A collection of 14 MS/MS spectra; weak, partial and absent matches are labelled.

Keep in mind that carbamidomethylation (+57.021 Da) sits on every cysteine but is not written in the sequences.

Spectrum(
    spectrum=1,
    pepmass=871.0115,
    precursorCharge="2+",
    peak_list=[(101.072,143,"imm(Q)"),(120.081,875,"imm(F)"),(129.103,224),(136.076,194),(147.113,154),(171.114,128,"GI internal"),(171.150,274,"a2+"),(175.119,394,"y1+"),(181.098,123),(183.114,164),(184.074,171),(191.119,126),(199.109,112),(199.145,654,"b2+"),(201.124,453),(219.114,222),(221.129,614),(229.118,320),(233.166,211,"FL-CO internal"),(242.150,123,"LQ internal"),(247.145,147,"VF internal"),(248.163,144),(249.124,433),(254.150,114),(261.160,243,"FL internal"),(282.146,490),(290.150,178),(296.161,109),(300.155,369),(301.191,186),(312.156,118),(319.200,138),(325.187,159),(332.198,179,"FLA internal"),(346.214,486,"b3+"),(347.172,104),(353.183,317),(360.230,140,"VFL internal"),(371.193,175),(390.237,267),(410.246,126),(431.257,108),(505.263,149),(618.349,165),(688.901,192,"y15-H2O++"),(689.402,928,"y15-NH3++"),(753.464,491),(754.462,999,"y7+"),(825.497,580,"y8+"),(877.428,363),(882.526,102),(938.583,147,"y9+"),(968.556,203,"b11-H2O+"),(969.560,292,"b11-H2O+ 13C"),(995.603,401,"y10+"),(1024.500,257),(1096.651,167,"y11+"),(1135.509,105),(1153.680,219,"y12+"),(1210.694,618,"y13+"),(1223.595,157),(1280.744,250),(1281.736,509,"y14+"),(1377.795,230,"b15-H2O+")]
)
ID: VVFLAGGTGIAPALQVAR selected as M+1
Probability correct: 0.99
Other candidates: none close

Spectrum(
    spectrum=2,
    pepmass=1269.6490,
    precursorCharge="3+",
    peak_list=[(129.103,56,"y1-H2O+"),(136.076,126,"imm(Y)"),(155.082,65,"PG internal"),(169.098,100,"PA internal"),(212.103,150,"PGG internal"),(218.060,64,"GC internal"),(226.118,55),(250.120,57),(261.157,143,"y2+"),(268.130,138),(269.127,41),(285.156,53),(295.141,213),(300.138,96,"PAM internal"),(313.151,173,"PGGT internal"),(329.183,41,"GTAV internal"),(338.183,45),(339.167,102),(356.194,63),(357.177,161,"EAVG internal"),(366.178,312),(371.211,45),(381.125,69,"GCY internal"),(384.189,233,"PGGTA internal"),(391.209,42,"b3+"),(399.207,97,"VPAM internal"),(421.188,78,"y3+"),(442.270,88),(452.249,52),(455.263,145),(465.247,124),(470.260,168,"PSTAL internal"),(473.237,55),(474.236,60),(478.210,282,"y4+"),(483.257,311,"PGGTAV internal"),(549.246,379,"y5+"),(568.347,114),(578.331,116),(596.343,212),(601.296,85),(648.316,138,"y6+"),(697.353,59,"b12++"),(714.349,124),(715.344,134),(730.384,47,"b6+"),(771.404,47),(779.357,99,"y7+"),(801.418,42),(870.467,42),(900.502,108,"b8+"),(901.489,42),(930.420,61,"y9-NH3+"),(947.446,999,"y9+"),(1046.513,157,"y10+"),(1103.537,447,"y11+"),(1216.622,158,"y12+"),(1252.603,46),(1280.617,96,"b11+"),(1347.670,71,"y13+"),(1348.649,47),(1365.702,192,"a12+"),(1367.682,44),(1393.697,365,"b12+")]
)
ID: FSRPIEAVGCYIPGGTAVLPSTALMLGVPAMVAGCNK selected as M+2
Probability correct: 0.90
Other candidates: none close

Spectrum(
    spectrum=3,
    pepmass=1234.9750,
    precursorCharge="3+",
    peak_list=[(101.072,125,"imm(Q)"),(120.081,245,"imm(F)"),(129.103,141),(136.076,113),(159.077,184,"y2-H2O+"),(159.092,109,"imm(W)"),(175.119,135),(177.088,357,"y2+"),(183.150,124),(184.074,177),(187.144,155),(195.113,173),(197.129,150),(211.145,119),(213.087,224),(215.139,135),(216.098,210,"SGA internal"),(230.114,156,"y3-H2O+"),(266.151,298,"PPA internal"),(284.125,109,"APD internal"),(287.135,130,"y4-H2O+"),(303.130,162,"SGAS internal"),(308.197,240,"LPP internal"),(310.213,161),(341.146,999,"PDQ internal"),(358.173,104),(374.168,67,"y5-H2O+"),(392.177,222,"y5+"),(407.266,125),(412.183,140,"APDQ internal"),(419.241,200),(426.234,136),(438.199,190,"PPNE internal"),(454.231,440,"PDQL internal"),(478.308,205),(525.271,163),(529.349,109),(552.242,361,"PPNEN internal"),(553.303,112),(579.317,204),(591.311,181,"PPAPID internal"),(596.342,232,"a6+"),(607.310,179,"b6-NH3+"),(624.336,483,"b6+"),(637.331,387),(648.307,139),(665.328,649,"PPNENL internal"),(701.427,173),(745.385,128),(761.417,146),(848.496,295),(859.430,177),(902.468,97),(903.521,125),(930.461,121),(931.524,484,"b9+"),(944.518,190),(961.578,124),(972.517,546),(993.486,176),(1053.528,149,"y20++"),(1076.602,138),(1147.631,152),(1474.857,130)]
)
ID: VAPDQLPPLPPNENLPPAPIDSSIDKWFFISGASA selected as M+2
Probability correct: 0.50
Other candidates: something else (prob. 0.50)

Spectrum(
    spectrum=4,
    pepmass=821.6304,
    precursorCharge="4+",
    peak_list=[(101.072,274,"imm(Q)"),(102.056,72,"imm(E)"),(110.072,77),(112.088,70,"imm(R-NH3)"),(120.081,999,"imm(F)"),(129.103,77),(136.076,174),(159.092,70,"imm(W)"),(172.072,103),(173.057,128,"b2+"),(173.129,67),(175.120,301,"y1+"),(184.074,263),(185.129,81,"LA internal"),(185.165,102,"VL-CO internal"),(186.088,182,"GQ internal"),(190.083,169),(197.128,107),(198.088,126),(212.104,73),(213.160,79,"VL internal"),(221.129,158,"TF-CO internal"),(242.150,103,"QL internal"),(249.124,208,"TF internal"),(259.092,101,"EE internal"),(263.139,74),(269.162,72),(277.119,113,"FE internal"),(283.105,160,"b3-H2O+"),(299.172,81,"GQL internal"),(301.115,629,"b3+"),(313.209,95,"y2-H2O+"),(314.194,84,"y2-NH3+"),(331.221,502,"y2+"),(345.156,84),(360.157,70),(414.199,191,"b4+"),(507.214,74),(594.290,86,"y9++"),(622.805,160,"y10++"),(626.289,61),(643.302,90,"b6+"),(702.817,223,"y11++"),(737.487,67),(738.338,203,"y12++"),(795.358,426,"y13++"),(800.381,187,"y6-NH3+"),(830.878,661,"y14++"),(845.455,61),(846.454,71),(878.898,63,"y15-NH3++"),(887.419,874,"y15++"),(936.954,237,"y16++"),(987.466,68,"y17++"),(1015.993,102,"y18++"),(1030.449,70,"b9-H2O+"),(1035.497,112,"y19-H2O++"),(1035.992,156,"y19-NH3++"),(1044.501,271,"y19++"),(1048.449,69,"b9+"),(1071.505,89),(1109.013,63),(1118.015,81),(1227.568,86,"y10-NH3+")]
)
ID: DGQLQTFEEFGGTVLANACGPCIGQWDRR selected as M+1
Probability correct: 0.99
Other candidates: none close

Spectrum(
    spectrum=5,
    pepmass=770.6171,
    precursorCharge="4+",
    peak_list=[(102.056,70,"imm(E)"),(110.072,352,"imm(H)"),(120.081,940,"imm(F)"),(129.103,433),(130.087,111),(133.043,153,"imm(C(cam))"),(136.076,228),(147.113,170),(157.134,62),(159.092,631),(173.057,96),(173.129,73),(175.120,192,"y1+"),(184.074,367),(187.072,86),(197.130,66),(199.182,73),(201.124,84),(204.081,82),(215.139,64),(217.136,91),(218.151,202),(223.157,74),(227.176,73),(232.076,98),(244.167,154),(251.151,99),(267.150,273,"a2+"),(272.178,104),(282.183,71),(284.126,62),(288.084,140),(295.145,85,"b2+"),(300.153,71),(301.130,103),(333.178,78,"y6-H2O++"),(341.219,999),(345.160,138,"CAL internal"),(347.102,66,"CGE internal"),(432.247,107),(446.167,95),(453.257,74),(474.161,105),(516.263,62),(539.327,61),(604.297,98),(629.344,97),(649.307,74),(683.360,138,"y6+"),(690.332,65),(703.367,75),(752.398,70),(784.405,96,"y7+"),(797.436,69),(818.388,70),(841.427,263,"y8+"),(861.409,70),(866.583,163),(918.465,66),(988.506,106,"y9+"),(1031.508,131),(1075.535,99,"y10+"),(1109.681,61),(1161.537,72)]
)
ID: FFCALFDANKLSICGEESFGTGSNHIR selected as M+2
Probability correct: 0.85
Other candidates: something else (prob. 0.15)

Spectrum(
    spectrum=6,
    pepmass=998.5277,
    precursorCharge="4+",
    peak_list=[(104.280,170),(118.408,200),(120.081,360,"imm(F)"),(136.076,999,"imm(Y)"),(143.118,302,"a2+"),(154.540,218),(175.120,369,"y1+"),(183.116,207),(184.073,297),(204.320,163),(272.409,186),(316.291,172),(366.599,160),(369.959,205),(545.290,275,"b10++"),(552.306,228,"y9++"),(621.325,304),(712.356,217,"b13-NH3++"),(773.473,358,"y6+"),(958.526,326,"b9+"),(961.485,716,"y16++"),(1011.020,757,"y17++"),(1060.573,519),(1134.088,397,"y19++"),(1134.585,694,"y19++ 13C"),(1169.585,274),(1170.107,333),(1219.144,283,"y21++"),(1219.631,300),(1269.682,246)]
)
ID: AVTFNKSPLMSTYLVAFVVGELNYIETNDFRVPVR selected as M+1
Probability correct: 0.90
Other candidates: none close

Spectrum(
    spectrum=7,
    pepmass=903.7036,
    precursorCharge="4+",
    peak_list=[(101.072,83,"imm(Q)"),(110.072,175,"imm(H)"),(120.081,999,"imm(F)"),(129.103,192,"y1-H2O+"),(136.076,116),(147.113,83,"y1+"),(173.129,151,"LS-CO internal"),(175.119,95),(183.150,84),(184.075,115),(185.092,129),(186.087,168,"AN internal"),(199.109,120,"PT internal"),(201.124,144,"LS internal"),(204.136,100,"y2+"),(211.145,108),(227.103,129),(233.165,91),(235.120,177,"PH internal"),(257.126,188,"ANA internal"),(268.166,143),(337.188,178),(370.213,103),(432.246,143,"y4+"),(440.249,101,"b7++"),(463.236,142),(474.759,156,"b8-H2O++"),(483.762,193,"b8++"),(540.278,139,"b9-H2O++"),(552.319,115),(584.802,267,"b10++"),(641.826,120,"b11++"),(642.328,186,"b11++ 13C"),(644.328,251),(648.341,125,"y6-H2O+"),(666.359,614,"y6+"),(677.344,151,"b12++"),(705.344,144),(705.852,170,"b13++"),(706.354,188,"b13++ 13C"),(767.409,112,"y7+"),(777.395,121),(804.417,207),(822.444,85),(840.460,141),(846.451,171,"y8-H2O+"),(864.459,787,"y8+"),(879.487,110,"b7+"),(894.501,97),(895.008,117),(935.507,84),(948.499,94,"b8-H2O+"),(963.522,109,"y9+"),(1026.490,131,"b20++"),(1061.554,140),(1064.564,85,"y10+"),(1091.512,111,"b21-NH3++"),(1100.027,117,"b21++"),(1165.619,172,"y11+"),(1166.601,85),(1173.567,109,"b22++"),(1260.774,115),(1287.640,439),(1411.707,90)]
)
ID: HDRPFLLSMANAGPGTNGSQFFVTTVPTPHLDGK selected as M+2
Probability correct: 0.99
Other candidates: none close

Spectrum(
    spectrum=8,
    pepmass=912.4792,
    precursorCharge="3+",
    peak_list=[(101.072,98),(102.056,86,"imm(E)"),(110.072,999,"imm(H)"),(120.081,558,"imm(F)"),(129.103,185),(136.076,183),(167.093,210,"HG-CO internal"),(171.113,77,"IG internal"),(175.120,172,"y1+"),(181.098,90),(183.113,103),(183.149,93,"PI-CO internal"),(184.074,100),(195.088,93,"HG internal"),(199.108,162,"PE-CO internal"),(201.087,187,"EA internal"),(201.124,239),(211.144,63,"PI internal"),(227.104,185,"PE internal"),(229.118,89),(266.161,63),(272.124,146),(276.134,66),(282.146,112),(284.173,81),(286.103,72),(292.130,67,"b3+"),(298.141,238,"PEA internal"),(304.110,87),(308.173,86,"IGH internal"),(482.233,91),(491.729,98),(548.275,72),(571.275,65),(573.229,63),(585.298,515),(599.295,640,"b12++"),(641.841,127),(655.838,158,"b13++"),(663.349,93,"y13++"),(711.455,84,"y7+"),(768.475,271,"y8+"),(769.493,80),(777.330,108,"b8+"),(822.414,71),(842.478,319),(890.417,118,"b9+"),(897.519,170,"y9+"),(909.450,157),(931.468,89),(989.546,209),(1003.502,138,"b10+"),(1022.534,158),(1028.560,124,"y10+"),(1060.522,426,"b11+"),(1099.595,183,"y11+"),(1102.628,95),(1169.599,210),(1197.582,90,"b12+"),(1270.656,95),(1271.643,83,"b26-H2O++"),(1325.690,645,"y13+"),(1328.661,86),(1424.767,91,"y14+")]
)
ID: FSGGSHGFLIGHIVPEAMEGGPIGLVR selected as M+1
Probability correct: 0.99
Other candidates: none close

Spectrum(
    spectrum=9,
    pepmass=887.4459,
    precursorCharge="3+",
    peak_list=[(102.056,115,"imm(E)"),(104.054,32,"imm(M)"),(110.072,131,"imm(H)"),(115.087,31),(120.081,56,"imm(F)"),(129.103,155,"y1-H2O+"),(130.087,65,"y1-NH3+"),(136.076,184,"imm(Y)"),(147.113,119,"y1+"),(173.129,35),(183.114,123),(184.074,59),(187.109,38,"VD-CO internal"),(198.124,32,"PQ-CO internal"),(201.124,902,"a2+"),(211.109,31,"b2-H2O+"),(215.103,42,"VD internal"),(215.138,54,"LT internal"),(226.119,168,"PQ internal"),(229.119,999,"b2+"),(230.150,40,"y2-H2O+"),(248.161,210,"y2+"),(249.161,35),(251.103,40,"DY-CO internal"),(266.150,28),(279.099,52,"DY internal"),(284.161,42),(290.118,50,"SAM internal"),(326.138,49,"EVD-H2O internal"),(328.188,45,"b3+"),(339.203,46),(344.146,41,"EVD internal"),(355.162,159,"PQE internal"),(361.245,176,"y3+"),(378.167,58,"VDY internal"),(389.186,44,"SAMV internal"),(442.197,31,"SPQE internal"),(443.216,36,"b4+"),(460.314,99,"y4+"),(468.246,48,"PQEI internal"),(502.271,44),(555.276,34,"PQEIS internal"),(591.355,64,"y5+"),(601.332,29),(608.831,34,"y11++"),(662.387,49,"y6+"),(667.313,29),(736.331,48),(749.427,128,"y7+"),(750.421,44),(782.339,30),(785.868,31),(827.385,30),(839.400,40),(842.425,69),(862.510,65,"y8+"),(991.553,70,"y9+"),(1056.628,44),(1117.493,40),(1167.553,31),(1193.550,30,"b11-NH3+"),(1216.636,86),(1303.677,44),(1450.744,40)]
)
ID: VEVDYLN[Ammonia-loss]GVHTFSPQEISAMVLTK
Probability correct: 0.65
Other candidates: something else (prob. 0.35)

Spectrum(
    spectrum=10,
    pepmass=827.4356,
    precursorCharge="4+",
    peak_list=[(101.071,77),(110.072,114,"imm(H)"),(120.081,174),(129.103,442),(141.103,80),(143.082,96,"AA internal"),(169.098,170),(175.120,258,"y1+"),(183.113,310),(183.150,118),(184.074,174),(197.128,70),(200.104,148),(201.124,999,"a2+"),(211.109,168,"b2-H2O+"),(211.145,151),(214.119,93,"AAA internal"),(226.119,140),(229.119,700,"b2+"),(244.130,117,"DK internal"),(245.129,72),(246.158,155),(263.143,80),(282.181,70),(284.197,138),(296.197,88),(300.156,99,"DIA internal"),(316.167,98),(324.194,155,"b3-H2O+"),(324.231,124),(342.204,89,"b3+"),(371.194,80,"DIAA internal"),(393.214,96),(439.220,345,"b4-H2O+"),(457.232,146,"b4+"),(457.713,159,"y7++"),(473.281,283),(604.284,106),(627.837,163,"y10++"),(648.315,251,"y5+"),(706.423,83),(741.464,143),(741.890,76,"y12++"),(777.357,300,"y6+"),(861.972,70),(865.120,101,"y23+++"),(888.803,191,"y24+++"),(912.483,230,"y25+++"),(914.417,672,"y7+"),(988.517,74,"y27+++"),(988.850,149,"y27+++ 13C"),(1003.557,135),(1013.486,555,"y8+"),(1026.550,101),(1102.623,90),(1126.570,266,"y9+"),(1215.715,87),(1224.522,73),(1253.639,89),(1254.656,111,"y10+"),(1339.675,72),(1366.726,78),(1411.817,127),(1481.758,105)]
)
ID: EVLDIAAAAIRPGITTDDLDKIVHEACIER selected as M+2
Probability correct: 0.90
Other candidates: none close

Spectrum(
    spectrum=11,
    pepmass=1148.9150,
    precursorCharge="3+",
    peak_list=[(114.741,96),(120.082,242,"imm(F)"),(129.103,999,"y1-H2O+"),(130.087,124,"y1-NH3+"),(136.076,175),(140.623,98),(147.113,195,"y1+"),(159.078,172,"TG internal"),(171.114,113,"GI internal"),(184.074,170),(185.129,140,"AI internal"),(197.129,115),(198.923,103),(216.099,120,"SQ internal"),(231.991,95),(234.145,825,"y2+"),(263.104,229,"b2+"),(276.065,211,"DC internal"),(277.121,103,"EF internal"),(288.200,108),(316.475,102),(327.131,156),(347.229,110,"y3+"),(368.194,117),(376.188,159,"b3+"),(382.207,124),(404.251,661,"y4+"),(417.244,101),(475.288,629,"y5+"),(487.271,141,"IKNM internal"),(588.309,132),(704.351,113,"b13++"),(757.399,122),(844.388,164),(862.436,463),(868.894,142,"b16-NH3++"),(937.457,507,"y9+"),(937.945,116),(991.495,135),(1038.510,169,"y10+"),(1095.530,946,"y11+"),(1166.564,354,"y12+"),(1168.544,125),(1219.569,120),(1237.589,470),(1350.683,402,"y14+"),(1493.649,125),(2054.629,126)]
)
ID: DFIKNMITGTSQADCAILIIAAGTGEFEAGISK selected as M+2
Probability correct: 0.90
Other candidates: none close

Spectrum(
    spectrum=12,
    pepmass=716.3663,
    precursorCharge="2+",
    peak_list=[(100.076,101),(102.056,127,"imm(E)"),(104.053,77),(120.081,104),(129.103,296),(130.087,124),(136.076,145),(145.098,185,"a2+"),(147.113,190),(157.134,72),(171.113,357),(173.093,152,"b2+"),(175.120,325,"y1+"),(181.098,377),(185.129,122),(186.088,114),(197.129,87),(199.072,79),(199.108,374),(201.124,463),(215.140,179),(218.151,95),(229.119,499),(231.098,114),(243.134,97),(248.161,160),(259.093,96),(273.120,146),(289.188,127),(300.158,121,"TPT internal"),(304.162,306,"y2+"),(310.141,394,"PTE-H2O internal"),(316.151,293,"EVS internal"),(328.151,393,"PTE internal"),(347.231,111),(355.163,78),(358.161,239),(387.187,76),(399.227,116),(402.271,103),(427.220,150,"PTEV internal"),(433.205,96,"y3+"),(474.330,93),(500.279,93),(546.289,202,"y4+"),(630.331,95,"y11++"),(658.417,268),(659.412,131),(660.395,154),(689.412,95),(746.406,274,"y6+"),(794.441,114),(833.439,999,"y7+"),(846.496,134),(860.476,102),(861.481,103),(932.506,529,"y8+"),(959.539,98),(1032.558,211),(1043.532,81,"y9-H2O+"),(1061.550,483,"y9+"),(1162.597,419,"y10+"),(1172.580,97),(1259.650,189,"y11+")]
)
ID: ATPTEVSSILEQ[Deamidated]R
Probability correct: 0.99
Other candidates: none close
Mass error: -5.1 ppm

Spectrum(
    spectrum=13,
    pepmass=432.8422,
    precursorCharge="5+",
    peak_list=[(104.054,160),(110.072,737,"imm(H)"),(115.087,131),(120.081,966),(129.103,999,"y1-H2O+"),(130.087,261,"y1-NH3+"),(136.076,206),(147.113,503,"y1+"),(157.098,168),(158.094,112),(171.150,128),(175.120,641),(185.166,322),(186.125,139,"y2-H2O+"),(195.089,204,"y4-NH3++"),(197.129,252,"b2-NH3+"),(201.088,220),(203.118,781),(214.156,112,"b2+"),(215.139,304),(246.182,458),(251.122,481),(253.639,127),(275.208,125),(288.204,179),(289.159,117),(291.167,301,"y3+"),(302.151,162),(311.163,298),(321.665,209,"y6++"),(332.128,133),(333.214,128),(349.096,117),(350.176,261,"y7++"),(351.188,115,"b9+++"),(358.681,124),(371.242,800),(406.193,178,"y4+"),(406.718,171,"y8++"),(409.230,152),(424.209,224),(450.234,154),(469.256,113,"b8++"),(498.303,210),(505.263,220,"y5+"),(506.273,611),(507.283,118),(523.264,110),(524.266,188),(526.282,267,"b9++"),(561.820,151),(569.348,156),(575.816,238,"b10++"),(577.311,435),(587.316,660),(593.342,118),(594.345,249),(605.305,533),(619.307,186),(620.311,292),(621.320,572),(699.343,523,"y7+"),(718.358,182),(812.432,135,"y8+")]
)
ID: GK[Dimethyl]EDKTHINVVVIGHVDSGK
Probability correct: 0.70
Other candidates: GKEDK[Dimethyl]THINVVVIGHVDSGK (prob. 0.15); something else (prob. 0.15)
Same sequence; the site is what is uncertain.

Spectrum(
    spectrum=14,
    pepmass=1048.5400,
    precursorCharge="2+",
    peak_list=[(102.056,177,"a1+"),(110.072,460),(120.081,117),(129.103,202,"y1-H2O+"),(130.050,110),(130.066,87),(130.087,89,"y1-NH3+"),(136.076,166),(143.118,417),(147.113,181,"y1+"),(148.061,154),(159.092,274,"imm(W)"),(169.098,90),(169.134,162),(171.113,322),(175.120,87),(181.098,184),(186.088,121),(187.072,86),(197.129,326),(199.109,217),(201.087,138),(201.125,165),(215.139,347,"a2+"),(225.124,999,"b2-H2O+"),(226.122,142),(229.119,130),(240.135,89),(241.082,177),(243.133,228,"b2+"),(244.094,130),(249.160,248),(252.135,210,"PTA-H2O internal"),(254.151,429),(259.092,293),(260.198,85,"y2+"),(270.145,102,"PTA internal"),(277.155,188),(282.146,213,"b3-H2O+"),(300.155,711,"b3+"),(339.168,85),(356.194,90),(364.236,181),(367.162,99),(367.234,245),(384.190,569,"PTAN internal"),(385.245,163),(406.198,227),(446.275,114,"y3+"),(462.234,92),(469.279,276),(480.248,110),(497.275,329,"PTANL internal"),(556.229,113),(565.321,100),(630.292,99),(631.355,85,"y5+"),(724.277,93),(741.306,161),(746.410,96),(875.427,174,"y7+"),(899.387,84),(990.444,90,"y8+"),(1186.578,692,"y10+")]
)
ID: ELGIPTANLPVDDENAWIK selected as M+1
Probability correct: 0.90
Other candidates: ELGIPTAN[Deamidated]LPVDDENAWIK (prob. 0.05)
The 1 Da shift has two readings: isotope or deamidation.

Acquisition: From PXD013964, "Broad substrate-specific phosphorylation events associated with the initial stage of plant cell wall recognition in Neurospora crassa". Taxon: Neurospora crassa. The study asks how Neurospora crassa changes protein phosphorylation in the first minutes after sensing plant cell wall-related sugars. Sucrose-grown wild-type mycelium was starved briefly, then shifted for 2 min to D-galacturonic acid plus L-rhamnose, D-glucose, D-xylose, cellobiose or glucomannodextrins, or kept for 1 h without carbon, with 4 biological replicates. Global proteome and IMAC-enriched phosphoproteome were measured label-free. Sample conditions: strain: FGSC 2489; genotype: wild type; medium: Vogel's salts, pre-grown on 2% sucrose; treatment: D-xylose; dose: 2 mM; time: 2 minute. The protease here was trypsin. Which instrument? Q Exactive.